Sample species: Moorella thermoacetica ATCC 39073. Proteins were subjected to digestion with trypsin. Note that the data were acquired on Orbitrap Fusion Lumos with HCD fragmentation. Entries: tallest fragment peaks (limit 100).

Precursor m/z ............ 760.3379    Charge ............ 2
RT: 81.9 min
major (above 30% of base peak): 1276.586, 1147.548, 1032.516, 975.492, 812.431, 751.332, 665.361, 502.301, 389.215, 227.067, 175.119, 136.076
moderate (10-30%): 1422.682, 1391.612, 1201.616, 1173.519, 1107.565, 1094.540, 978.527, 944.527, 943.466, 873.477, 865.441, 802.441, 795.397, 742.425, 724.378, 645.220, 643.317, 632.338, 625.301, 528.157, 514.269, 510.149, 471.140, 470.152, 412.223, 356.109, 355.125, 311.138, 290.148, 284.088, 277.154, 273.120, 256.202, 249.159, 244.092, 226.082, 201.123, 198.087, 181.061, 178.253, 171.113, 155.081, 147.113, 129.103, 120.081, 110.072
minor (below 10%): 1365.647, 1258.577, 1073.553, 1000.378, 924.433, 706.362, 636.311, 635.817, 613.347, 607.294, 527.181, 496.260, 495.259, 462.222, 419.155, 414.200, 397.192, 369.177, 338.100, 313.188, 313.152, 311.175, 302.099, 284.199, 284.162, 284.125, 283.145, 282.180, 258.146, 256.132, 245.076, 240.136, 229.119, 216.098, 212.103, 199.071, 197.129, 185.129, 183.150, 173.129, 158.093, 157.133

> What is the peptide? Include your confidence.
QDEDGYFYIVDR
Conf.: very high
Also possible: none

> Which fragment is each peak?
120.08: imm(F); 136.08: imm(Y); 158.09: y1-NH3; 175.12: y1; 216.10: a2; 226.08: b2-H2O; 227.07: b2-NH3; 244.09: b2; 245.08: internal DE; 249.16: internal YI-CO; 273.12: y2-NH3; 277.15: internal YI; 283.15: internal YF-CO; 284.09: internal EDG-H2O; 290.15: y2; 302.10: internal EDG; 311.14: internal YF; 355.13: b3-H2O; 356.11: b3-NH3; 389.22: y3; 470.15: b4-H2O; 471.14: b4-NH3; 502.30: y4; 528.16: b5-NH3; 665.36: y5; 751.33: parent-H2O++; 795.40: y6-NH3; 812.43: y6; 975.49: y7; 1000.38: b8-H2O; 1032.52: y8; 1147.55: y9; 1258.58: y10-H2O; 1276.59: y10; 1391.61: y11

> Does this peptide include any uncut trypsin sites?
Zero.

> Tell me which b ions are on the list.
b2.